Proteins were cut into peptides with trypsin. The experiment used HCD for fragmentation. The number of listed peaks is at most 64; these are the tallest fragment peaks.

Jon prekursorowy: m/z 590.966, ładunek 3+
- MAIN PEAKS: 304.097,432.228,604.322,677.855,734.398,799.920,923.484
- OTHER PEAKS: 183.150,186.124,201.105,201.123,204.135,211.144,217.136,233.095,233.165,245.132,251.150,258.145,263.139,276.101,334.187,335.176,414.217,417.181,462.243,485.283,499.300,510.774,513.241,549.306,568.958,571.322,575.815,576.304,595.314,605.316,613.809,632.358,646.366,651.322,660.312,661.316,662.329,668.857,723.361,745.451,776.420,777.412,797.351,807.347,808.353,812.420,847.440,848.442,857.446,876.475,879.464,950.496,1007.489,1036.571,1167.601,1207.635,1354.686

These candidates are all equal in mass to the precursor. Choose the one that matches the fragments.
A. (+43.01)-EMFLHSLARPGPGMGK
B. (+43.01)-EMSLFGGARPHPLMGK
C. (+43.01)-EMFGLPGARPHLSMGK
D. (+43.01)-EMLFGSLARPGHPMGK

(+43.01)-EMLFGSLARPGHPMGK, listed as D. Matches among the b and y ions: 8 for A, 6 for B, 7 for C and 14 for D.

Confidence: 99%
Annotation: y2-H2O 186.124 | SL internal 201.123 | y2 204.135 | ML-CO internal 217.136 | ML internal 245.132 | GSL internal 258.145 | a2 276.101 | b2 304.097 | y3 335.176 | y4-H2O 414.217 | b3 417.181 | y4 432.228 | y11++ 575.815 | y12-H2O++ 595.314 | y12++ 604.322 | y13-H2O++ 668.857 | y13++ 677.855 | y7 723.361 | y14++ 734.398 | y15++ 799.920 | y8 879.464 | y9 950.496 | y12 1207.635